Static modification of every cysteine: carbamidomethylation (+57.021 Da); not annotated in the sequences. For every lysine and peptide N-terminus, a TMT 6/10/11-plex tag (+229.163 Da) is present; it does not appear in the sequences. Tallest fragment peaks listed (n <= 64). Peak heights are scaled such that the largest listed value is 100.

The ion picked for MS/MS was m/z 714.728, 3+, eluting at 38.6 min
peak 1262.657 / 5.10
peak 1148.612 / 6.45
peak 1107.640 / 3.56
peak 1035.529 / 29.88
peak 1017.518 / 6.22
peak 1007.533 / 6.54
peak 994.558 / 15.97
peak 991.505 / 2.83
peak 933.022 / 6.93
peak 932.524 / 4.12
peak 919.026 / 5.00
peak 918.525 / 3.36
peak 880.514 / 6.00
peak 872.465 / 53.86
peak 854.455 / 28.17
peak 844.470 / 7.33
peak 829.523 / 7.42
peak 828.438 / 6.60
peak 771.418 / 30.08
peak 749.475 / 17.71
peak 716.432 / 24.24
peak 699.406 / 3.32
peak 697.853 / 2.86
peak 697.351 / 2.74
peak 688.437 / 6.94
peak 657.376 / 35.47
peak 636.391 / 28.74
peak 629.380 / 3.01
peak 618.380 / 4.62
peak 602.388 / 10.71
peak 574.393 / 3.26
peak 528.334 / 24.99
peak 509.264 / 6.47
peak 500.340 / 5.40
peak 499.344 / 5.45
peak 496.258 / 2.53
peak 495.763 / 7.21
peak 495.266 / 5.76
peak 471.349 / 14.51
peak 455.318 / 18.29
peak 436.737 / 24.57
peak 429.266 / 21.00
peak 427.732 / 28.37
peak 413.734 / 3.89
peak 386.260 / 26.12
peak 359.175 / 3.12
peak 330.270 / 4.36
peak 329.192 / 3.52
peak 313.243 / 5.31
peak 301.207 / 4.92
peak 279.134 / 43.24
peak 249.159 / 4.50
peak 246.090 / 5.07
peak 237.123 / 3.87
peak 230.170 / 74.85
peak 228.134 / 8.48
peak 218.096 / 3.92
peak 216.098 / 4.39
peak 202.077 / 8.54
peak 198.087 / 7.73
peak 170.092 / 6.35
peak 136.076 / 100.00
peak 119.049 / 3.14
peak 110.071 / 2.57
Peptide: AQVENTYINMIKPY
Match confidence: 0.99
Mods: only the fixed ones
Chemical formula: C92[13C]8H158N20[15N]2O27S
Monoisotopic mass: 2141.1597 Da
Explained intensity: 77%
Residues whose order the peaks leave open: P13-Y14
Ion assignments:
- 136.076: imm Y
- 198.087: NT-18 internal
- 216.098: NT internal
- 218.096: NM-28 internal
- 228.134: QV internal
- 230.170: cleaved tag
- 246.090: NM internal
- 279.134: y2
- 301.207: b1
- 359.175: INM internal
- 429.266: b2
- 455.318: KP internal
- 471.349: IK internal
- 500.340: a3
- 528.334: b3
- 602.388: MIK internal
- 618.380: y3-18
- 629.380: a4
- 636.391: y3
- 657.376: b4
- 716.432: NMIK internal
- 749.475: y4
- 771.418: b5
- 844.470: a6
- 854.455: b6-18
- 872.465: b6
- 880.514: y5
- 932.524: b12(2+)
- 933.022: b12(2+) M+1
- 994.558: y6
- 1007.533: a7
- 1017.518: b7-18
- 1035.529: b7
- 1107.640: y7
- 1148.612: b8
- 1262.657: b9

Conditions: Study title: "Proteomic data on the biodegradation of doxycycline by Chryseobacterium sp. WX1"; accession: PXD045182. Organism(s): Chryseobacterium sp. P567. Sample conditions: strain: WX1; material: cells; time: 24 h; medium: doxycycline degradation medium. enzyme=trypsin. Instrument = Orbitrap Exploris 480; fragmentation = HCD.